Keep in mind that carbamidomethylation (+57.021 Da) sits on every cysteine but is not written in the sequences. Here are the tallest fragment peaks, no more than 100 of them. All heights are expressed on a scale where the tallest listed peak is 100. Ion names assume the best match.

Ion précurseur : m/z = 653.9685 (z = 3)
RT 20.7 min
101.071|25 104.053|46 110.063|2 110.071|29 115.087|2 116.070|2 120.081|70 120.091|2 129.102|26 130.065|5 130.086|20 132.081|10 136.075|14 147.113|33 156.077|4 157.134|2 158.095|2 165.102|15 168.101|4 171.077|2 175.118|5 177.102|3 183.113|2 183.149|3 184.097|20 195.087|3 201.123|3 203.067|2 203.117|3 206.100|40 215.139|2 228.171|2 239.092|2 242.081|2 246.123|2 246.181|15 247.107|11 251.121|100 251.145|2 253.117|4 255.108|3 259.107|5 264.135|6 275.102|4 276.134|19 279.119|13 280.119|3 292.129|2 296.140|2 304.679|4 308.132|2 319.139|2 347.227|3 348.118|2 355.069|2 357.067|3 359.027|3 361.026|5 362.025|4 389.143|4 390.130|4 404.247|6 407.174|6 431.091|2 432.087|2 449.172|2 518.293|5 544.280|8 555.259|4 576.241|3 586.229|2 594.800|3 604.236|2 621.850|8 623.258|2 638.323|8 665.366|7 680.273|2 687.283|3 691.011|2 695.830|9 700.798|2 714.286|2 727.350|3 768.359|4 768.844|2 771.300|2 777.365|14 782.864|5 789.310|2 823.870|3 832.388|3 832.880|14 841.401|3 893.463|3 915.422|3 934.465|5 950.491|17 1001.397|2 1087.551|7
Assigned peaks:
147.113	y1
246.181	y2
347.227	y3
404.247	y4
518.293	y5
665.366	y6
893.463	y7
950.491	y8
1087.551	y9
544.280	y9++
594.800	y10++
638.323	y11++
695.830	y12++
777.365	y13++
841.401	y14++
279.119	b2
407.174	b3
129.102	y1-H2O
130.086	y1-NH3
228.171	y2-H2O
768.359	y13-H2O++
768.844	y13-NH3++
832.388	y14-H2O++
832.880	y14-NH3++
251.121	a2
183.113	int TV-H2O
195.087	int HG
201.123	int TV
203.067	int DS
264.135	int QY-CO
276.134	int FQ
292.129	int QY
319.139	int FNG
101.071	imm. Q
104.053	imm. M
110.071	imm. H
120.081	imm. F
136.075	imm. Y
Leading candidate: MFQYDSTHGK(succ)FNGTVK, 90%
Backbone bonds with an ion: 14 of 15
Specificity: one end was not made by the enzyme
Stretches of unproven order: M1-F2

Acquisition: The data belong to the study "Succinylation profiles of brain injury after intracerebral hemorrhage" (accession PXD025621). Organism of origin: Mus musculus. Experimental condition: strain: C57BL/6; material: brain tissue; treatment: sham (saline injection); time: 3 days after surgery; extract: succinyllysine-enriched peptides. Digestion was done with trypsin. Precursors were fragmented using HCD; instrument: Q Exactive HF.